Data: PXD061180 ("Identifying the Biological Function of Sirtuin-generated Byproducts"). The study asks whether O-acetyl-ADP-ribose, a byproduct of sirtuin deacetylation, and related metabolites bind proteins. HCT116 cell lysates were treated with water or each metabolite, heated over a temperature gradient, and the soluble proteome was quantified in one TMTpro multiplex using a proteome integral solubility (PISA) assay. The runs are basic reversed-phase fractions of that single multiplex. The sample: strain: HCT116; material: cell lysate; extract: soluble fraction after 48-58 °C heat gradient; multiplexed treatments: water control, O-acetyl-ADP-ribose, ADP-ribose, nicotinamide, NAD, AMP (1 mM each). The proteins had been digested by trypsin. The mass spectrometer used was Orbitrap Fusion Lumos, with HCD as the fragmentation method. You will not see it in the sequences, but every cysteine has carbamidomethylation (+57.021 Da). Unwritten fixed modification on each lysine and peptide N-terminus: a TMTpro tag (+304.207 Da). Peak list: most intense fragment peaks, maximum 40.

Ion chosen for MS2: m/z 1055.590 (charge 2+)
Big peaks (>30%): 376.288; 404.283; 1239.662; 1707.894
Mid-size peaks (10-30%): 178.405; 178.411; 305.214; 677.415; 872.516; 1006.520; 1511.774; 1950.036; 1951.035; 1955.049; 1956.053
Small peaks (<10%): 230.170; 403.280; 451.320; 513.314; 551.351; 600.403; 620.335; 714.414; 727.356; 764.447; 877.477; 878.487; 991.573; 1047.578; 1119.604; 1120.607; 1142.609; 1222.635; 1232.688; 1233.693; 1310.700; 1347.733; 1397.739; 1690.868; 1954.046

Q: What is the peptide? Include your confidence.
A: VFYYEILNSPEK
How sure: 99%

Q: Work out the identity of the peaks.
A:
y1 451.320
y3 677.415
y4 764.447
y5 878.487
y6 991.573
y8 1233.693
b1 404.283
b2 551.351
b3 714.414
b4 877.477
b5 1006.520
b6 1119.604
b7 1232.688
a1 376.288
cleaved tag 305.214
b6 iso1 1120.607

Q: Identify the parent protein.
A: 14-3-3 protein beta/alpha (YWHAB, P31946), residues 178 to 189; it is shared, with other genes numbering 1.